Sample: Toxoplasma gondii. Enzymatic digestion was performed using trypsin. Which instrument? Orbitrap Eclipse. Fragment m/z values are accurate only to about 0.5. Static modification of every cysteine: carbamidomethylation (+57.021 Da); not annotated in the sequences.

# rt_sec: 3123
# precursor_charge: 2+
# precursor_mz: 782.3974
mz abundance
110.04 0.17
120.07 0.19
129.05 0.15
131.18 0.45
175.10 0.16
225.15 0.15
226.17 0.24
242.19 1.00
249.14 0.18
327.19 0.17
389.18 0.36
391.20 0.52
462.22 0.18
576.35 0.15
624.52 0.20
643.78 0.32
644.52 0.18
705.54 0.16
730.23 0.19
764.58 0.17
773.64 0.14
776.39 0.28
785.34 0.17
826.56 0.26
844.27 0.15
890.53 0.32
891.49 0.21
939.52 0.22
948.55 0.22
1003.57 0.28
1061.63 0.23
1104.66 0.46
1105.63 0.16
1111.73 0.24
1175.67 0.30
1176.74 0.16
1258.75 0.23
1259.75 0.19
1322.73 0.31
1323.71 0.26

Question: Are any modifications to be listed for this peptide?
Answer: Yes, specifically oxidation on M13.

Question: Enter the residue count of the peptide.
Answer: It contains 14 residues.

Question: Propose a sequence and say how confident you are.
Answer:
- LQFATLNAENAPM[+15.9949]K, probability 99%

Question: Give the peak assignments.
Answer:
120.07,Imm-F
225.15,b2-NH3
242.19,b2
389.18,b3
391.20,y3
462.22,y4
576.35,y5
705.54,y6
773.64,p-H2O 2+
776.39,y7
890.53,y8
891.49,y8 isotope
1003.57,y9
1104.66,y10
1105.63,y10 isotope
1175.67,y11
1176.74,y11 isotope
1322.73,y12
1323.71,y12 isotope

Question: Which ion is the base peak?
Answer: It is b2 at m/z 242.19: the first 2 residues (LQ), charge 1+.

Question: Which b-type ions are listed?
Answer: b2 and b3.

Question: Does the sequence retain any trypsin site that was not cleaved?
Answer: None present.